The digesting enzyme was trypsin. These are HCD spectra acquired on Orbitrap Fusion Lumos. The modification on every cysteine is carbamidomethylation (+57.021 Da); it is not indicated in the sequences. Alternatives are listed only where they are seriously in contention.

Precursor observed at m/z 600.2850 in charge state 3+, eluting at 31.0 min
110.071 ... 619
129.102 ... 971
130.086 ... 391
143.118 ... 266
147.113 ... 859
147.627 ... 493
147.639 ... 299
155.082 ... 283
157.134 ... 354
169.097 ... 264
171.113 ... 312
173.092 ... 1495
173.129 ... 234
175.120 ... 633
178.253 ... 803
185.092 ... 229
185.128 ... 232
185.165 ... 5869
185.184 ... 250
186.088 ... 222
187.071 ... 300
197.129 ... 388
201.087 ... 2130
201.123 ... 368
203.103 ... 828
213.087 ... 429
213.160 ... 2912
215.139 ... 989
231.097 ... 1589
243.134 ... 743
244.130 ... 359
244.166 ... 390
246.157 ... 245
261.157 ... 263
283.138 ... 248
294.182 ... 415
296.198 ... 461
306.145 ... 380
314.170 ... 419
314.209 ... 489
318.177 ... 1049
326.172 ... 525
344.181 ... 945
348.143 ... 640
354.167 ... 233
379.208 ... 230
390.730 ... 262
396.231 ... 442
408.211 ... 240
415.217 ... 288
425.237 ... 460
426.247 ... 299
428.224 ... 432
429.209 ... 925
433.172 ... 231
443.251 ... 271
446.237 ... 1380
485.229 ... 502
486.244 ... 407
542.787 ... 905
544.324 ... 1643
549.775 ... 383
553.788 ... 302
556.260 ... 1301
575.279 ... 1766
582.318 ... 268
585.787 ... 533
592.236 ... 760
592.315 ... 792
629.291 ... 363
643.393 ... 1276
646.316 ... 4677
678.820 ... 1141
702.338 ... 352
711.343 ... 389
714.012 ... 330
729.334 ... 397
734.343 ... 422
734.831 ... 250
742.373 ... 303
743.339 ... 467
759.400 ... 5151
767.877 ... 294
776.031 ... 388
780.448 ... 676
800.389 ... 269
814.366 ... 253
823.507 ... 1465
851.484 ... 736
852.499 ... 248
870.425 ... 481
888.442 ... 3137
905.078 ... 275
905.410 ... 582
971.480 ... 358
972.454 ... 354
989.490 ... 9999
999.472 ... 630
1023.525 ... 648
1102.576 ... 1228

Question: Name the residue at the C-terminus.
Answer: Arginine, symbol R.

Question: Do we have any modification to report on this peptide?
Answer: Yes, modified as follows: oxidation on M7.

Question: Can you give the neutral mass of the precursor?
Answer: From (m/z − 1.00728) × 3 we get 1797.833 Da.

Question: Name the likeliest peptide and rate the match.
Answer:
#1 AELEGEM[Oxidation]GDAHVGLQAR (confidence 99%)

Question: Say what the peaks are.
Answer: 175.120 y1, 246.157 y2, 544.324 y5, 643.393 y6, 780.448 y7, 390.730 y7(2+), 851.484 y8, 426.247 y8(2+), 1023.525 y10, 585.787 y11(2+), 678.820 y13(2+), 743.339 y14(2+), 201.087 b2, 314.170 b3, 553.788 y11-64(2+), 711.343 y14-64(2+), 734.343 y14-18(2+), 734.831 y14-17(2+), 173.092 a2, 110.071 H immonium

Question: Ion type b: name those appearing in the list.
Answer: b2 and b3.

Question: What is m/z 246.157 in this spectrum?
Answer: m/z 246.157 is labelled y2, which refers to the last 2 residues (AR), charge 1+.

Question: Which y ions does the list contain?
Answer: y1, y2, y5, y6, y7, y8, y10, y11, y13 and y14.